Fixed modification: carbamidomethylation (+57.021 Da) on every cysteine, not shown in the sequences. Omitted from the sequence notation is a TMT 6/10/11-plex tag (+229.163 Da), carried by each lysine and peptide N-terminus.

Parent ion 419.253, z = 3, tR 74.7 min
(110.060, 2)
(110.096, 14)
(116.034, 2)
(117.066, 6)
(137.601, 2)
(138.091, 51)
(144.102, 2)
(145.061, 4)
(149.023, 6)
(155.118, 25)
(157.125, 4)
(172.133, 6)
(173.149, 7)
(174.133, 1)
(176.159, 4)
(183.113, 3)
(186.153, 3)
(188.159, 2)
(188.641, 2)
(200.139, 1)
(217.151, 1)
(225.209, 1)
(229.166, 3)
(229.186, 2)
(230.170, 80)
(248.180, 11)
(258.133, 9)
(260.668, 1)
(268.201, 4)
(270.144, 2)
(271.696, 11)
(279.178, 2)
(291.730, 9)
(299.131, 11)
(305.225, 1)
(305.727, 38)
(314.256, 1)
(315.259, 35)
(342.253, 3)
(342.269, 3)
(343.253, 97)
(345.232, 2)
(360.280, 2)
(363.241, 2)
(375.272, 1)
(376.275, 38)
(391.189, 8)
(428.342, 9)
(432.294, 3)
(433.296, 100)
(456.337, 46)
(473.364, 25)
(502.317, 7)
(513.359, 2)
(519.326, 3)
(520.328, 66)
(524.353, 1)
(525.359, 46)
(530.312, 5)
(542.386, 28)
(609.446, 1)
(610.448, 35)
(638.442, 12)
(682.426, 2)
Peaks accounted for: y_1 at 376.28 | y_1^2 at 188.64 | y_2 at 433.30 | y_2^2 at 217.15 | y_3 at 520.33 | y_3^2 at 260.67 | b_1 at 343.25 | b_2 at 456.34 | y_3-H2O at 502.32 | b_3-H3PO4 at 525.36 | b_4-H3PO4 at 638.44 | a_1 at 315.26 | a_2 at 428.34 | internal SG-CO at 117.07 | internal SG at 145.06 | cleaved tag at 230.17
Best candidate: LLS(+79.97)ISGK (confidence 80%) or LLS(+79.97)LSGK (confidence 10%)
Leucine and isoleucine cannot be told apart here.

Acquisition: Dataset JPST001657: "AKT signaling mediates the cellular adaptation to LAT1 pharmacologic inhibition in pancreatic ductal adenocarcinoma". Derived from Homo sapiens. Protease used: trypsin. Acquisition instrument: Q Exactive.